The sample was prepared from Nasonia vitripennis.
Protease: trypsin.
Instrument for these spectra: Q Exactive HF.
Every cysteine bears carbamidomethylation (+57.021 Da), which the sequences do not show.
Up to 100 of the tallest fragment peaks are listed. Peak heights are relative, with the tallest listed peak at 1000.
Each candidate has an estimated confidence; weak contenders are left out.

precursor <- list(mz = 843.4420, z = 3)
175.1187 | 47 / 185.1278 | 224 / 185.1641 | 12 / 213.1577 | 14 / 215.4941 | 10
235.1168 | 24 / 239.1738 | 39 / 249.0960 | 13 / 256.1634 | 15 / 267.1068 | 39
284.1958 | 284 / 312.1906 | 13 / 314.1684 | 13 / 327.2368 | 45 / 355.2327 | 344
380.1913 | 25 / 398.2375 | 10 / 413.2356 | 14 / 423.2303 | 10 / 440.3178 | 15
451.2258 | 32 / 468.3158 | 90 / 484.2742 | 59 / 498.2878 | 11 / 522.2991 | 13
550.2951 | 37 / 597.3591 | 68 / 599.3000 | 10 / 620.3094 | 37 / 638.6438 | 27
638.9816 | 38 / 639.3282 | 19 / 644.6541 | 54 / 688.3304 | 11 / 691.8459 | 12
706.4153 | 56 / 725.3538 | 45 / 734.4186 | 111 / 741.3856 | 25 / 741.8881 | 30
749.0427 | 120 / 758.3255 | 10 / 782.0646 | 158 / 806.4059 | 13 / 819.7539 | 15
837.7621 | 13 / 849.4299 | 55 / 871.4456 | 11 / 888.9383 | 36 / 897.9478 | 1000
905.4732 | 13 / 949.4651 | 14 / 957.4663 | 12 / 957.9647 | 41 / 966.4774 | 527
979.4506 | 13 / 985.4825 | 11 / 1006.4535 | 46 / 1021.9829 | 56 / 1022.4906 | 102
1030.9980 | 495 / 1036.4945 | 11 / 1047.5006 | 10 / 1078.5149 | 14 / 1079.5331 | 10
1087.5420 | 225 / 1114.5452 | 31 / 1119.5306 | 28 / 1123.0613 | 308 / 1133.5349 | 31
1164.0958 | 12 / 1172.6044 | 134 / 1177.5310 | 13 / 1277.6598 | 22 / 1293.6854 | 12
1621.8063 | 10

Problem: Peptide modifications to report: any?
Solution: No, nothing to report.

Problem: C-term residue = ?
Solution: Arginine, written R.

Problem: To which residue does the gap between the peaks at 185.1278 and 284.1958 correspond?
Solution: The gap comes to 99.0680. The residue that fits is valine (V), residue mass 99.0684.

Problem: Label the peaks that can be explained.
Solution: 175.1187 (y1), 620.3094 (y5), 691.8459 (y11(2+)), 741.3856 (y12(2+)), 849.4299 (y14(2+)), 897.9478 (y15(2+)), 966.4774 (y16(2+)), 1030.9980 (y17(2+)), 1087.5420 (y18(2+)), 1123.0613 (y19(2+)), 749.0427 (y19(3+)), 1172.6044 (y20(2+)), 782.0646 (y20(3+)), 819.7539 (y21(3+)), 185.1278 (b2), 284.1958 (b3), 355.2327 (b4), 468.3158 (b5), 597.3591 (b6), 734.4186 (b7), 1293.6854 (b12), 1006.4535 (y8-NH3), 1119.5306 (y9-NH3), 888.9383 (y15-H2O(2+)), 957.4663 (y16-H2O(2+)), 957.9647 (y16-NH3(2+)), 1022.4906 (y17-NH3(2+)), 1114.5452 (y19-NH3(2+)), 327.2368 (a4), 837.7621 (prec-NH3(3+)), 185.1641 (int IV-CO), 213.1577 (int IV), 235.1168 (int HP), 249.0960 (int EH-H2O), 267.1068 (int EH), 314.1684 (int AIE), 380.1913 (int IEH), 413.2356 (int VAIE), 451.2258 (int AIEH), 741.8881 (y12(2+) M+1)

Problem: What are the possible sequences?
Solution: AIVAIEHPSEVFVISCRPYGQR
Conf.: secure, 99%